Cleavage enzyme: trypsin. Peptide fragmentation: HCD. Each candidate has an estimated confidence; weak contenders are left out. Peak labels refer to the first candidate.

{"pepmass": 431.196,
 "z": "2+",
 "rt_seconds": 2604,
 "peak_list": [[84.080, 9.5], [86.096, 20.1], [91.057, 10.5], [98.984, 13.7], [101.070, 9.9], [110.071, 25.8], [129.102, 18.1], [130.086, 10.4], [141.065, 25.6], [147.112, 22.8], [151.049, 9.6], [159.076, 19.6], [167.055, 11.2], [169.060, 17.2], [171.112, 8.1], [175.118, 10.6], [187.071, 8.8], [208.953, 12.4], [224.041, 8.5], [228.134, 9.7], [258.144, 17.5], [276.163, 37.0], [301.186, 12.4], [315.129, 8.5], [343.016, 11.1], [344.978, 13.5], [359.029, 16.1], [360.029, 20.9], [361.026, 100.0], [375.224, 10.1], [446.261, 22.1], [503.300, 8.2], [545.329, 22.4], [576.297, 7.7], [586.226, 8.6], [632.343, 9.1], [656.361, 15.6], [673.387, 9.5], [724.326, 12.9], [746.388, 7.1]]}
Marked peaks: y1 +R at 175.12, y2 +T at 276.16, y6 at 724.33, b5 at 586.23, imm H at 110.07
Match: HGEFDTR, probability 90%
Formula: C36H52N12O13
Calculated monoisotopic mass: 860.3777 Da
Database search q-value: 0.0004